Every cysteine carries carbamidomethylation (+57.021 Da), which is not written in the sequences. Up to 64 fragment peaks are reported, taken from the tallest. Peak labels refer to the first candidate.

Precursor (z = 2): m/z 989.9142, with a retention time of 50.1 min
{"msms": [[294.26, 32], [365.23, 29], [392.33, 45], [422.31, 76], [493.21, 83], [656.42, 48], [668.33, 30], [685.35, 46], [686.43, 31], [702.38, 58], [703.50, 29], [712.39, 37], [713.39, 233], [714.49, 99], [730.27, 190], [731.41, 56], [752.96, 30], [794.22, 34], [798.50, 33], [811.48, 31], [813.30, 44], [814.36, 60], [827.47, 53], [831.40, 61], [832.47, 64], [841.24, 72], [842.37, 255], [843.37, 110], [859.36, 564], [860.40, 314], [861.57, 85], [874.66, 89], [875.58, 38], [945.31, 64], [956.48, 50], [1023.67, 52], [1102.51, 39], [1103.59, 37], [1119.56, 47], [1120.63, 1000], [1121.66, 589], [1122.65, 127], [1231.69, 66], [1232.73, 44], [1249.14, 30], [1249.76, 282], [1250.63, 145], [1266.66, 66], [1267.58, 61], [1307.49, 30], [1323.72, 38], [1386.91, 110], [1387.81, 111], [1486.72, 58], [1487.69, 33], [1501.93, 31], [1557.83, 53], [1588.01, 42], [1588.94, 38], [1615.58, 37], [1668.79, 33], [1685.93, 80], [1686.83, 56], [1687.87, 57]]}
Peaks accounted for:
294.26 → y_2 +FK
365.23 → y_3 +A
422.31 → y_4 +G
493.21 → y_5 +A
656.42 → y_6 +Y
713.39 → y_7 +G
1023.67 → y_9 +YF
1120.63 → y_10 +P
1249.76 → y_11 +E
1386.91 → y_12 +H
874.66 → y_15^2 +CSN
392.33 → b_3 +CAC
730.27 → b_6 +SNH
859.36 → b_7 +E
956.48 → b_8 +P
1119.56 → b_9 +Y
1266.66 → b_10 +F
1323.72 → b_11 +G
1486.72 → b_12 +Y
1557.83 → b_13 +A
1685.93 → b_15 +GA
1231.69 → y_11-H2O
712.39 → b_6-H2O
841.24 → b_7-H2O
842.37 → b_7-NH3
1668.79 → b_15-NH3
702.38 → a_6
831.40 → a_7
714.49 → y_7 isotope
731.41 → b_6 isotope
843.37 → b_7-NH3 isotope
1121.66 → y_10 isotope
1250.63 → y_11 isotope
1267.58 → b_10 isotope
1387.81 → y_12 isotope
1487.69 → b_12 isotope
1686.83 → b_15 isotope
Interpretation: CACSNHEPYFGYAGAFK
ID confidence: very strong
PTMs: only the fixed ones; Chemical formula: C88H119N23O26S2; Calculated monoisotopic mass: 1977.8138 Da; Precursor error: +0.0 ppm; Cleavages seen: 13 of 16; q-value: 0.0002; Residues whose order the peaks leave open: C1-A2, S4-N5, F16-K17

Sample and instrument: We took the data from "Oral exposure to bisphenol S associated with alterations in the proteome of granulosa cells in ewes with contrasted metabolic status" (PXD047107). Sampled organism(s): Ovis aries. Conditions of this sample: strain: Ile-de-France; material: granulosa cells from preovulatory follicles; fraction: gel band 1. The enzyme used for digestion was trypsin. The instrument used was LTQ Orbitrap Velos. Fragment m/z values are accurate only to about 0.5.